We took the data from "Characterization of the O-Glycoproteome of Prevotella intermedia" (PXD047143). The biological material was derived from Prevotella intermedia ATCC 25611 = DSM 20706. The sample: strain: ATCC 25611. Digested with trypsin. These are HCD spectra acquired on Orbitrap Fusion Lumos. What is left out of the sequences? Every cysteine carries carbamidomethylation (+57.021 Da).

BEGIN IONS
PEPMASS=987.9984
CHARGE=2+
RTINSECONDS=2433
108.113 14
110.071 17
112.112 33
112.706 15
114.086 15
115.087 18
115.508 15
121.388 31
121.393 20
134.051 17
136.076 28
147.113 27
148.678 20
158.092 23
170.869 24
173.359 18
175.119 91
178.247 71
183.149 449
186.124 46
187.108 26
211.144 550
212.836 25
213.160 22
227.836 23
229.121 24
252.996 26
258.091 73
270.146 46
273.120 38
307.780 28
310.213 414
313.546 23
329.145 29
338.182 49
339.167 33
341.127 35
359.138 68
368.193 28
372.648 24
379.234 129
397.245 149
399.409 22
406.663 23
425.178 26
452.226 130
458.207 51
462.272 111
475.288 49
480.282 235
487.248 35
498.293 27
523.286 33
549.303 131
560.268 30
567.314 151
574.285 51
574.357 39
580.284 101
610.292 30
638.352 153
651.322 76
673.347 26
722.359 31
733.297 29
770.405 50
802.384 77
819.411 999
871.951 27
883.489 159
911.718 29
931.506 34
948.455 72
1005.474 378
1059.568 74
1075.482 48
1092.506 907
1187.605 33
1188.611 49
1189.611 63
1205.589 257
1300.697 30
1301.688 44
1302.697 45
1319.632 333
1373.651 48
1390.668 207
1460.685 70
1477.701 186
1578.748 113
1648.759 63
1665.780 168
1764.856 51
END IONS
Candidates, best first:
1. [Delta:H(2)C(2)]-AIVSTSANISGEPAAQNYR (prob. 90%)
PTMs: an acetaldehyde adduct on the N-terminus; Calculated mass: 1973.9807 Da; Precursor error: +0.8 ppm; Share of listed intensity explained: 78%; Bonds covered: 17 of 18; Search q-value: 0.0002; Precursor neutral mass: 1973.982 Da
Labelled peaks: {"y(1)": 175.119, "y(2)": 338.182, "y(3)": 452.226, "y(4)": 580.284, "y(5)": 651.322, "y(6)": 722.359, "y(7)": 819.411, "y(8)": 948.455, "y(9)": 1005.474, "y(10)": 1092.506, "y(11)": 1205.589, "y(12)": 1319.632, "y(13)": 1390.668, "y(14)": 1477.701, "y(15)": 1578.748, "y(16)": 1665.780, "y(17)": 1764.856, "b(2)": 211.144, "b(3)": 310.213, "b(4)": 397.245, "b(5)": 498.293, "b(8)": 770.405, "b(9)": 883.489, "y(1)-NH3": 158.092, "y(7)-NH3": 802.384, "y(10)-NH3": 1075.482, "y(13)-NH3": 1373.651, "y(14)-NH3": 1460.685, "y(16)-NH3": 1648.759, "b(4)-H2O": 379.234, "b(5)-H2O": 480.282, "b(6)-H2O": 567.314, "b(7)-H2O": 638.352, "a(2)": 183.149, "int. VS": 187.108, "int. IV": 213.160, "int. SAN": 273.120, "int. PAAQ": 368.193, "Y immonium": 136.076}